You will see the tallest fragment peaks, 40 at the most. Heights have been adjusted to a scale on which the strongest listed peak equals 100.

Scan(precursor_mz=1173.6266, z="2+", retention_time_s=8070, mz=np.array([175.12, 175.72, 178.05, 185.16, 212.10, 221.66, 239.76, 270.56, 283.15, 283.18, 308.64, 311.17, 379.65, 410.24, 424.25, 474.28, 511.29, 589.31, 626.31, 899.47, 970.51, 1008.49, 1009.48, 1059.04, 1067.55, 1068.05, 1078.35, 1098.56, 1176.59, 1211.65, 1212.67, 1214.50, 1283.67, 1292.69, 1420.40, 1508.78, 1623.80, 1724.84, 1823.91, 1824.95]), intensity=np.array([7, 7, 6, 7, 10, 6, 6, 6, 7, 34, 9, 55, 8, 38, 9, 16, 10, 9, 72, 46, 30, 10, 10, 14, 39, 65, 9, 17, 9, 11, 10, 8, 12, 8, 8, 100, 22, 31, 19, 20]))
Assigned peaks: {"175.12": "y1", "474.28": "y3", "589.31": "y4", "899.47": "y7", "970.51": "y8", "1098.56": "y9", "1211.65": "y10", "1508.78": "y13", "1623.80": "y14", "1724.84": "y15", "1823.91": "y16", "1067.55": "y20(2+)", "424.25": "b5", "1059.04": "y20-NH3(2+)", "185.16": "a2", "212.10": "internal PN", "311.17": "internal PNV", "410.24": "internal LQAP", "1068.05": "y20(2+) 13C"}
Peptide: IVPGGVVTDPEALQAPNVDWLR - 99%
Formula: C106H168N28O32; Precursor mass error: +0.3 ppm; Share of listed intensity explained: 66%; From protein: D-2-hydroxyglutarate dehydrogenase, mitochondrial (D2HGDH, Q8N465); Precursor neutral mass: 2345.239 Da; Residues whose order the peaks leave open: I1-V2, P3-G5, P10-A12, P16-V18, W20-L21

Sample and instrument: Species in the dataset: Homo sapiens and Mus musculus. Protein cleavage by trypsin. Instrument used: Q Exactive.